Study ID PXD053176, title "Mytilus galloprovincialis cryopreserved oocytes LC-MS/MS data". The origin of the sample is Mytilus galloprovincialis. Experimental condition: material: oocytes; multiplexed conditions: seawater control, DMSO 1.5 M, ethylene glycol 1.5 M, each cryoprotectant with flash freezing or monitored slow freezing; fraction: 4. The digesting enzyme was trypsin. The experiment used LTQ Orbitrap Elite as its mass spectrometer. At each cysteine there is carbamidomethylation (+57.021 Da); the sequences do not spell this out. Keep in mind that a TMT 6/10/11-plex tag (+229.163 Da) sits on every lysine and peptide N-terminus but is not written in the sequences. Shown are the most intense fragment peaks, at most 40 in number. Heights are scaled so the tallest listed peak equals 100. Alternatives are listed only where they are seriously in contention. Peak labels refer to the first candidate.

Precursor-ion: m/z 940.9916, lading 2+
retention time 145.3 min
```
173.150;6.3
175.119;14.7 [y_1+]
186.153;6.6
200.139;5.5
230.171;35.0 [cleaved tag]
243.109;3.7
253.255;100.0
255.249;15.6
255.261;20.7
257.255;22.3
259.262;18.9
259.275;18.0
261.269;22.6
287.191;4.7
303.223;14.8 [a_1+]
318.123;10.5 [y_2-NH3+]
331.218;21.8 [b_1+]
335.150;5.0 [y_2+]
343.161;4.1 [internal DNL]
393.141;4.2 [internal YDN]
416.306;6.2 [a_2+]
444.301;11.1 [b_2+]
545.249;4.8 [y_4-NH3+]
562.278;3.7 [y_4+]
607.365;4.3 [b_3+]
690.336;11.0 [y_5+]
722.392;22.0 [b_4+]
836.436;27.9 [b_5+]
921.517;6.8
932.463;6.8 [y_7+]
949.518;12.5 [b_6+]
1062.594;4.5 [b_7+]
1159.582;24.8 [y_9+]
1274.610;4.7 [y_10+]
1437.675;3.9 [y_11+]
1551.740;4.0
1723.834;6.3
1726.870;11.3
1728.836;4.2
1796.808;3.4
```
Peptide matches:
- TLYDNLLEQNLCR (prob. 0.99)
Chemical formula: C78[13C]4H134N21[15N]O26S
Error: +1.1 ppm
Explained intensity: 48%
Cleavages seen: 11 of 12
Precursor neutral mass: 1879.969 Da
Order not fixed by the main ion series: N10-L11